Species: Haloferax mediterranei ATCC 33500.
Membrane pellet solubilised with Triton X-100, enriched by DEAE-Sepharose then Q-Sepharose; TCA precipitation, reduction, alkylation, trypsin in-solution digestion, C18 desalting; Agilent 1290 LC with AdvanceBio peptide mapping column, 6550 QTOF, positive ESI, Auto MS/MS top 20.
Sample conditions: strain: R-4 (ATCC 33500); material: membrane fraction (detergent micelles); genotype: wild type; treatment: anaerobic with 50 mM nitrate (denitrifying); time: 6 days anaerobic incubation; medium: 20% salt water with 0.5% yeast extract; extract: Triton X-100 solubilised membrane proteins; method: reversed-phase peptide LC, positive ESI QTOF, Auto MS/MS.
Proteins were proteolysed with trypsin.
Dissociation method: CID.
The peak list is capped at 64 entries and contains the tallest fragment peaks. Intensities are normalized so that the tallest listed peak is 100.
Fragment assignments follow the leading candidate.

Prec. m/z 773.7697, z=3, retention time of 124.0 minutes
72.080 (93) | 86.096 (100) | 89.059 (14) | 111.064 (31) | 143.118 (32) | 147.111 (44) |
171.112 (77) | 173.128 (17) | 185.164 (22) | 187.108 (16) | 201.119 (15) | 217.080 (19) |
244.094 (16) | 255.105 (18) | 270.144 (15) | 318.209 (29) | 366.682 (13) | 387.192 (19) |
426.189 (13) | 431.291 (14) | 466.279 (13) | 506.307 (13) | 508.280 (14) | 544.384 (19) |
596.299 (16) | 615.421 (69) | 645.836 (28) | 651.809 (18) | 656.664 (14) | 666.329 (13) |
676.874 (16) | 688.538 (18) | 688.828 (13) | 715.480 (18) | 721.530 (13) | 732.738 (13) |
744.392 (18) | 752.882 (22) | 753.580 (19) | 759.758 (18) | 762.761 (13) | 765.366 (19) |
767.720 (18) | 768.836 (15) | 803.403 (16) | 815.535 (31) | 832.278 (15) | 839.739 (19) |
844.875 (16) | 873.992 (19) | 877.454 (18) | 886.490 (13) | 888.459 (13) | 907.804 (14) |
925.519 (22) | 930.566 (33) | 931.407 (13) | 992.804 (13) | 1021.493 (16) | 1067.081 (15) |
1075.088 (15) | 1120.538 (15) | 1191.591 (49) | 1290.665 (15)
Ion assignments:
147.111	y1 +K
318.209	y2 +K(+43.01)
431.291	y3 +I
544.384	y4 +I
615.421	y5 +A
815.535	y7 +TV
930.566	y8 +D
925.519	y17(2+)
1075.088	y20(2+) +LDA
171.112	b2 +AV
1191.591	b12
596.299	b12(2+)
1290.665	b13 +V
645.836	b13(2+)
752.882	b15(2+) +VD
803.403	b16(2+) +T
888.459	b18(2+) +VA
506.307	y9-H2O(2+)
143.118	a2
217.080	internal DT
244.094	internal GAD
72.080	imm V
86.096	imm L/I
Possible sequences:
- AVLDALDHIGADVVDTVAIIK(+43.01)K (confidence 50%)
- AVLDALDHIGADVVDTVAIIKK(+43.01) (confidence 40%)
Protein: HGPRTase-like protein (apt2, I3R3H9)
Residues: 132-153
Organism: Haloferax mediterranei
Precursor neutral mass: 2318.287 Da